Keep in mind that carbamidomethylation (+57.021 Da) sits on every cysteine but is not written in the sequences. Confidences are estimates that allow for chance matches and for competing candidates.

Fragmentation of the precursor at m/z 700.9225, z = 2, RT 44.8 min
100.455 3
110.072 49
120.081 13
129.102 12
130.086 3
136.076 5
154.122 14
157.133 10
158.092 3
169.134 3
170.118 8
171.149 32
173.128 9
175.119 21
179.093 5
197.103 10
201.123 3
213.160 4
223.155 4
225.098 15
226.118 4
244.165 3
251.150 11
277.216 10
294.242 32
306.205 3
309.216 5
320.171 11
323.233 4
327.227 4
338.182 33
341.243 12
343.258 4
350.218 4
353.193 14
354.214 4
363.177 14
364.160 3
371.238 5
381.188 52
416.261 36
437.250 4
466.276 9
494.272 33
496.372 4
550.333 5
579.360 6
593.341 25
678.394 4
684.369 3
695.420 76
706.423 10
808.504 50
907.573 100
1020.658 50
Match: (+43.01)-ISHLVLPVQPVR
Chance of being right: 0.80
Alternative assignments: something else 0.20
Assigned peaks:
100.455 3 n/a
110.072 49 H immonium
120.081 13 n/a
129.102 12 a1
130.086 3 n/a
136.076 5 n/a
154.122 14 n/a
157.133 10 n/a
158.092 3 y1-17
169.134 3 n/a
170.118 8 n/a
171.149 32 n/a
173.128 9 n/a
175.119 21 y1
179.093 5 n/a
197.103 10 int(SH-28)
201.123 3 n/a
213.160 4 int(LV)
223.155 4 int(HL-28)
225.098 15 int(SH)
226.118 4 b2-18
244.165 3 n/a
251.150 11 int(HL)
277.216 10 n/a
294.242 32 n/a
306.205 3 n/a
309.216 5 n/a
320.171 11 int(SHL-18)
323.233 4 n/a
327.227 4 n/a
338.182 33 int(SHL)
341.243 12 n/a
343.258 4 n/a
350.218 4 int(HLV)
353.193 14 a3
354.214 4 y3-17
363.177 14 b3-18
364.160 3 n/a
371.238 5 y3
381.188 52 b3
416.261 36 n/a
437.250 4 int(SHLV)
466.276 9 a4
494.272 33 b4
496.372 4 n/a
550.333 5 n/a
579.360 6 y10(2+)
593.341 25 b5
678.394 4 y6-17
684.369 3 n/a
695.420 76 y6
706.423 10 b6
808.504 50 y7
907.573 100 y8
1020.658 50 y9

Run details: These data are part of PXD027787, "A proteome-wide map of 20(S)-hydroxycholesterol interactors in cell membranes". Species: Mus musculus. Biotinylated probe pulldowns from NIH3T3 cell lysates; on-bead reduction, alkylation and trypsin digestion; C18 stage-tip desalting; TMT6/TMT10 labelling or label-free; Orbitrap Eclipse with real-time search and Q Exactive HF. Recorded for this sample: strain: NIH3T3; material: cell lysate; extract: biotinylated 20(S)-hydroxycholesterol probe pulldown. The peptides come from proteins digested with trypsin. Fragmentation by HCD.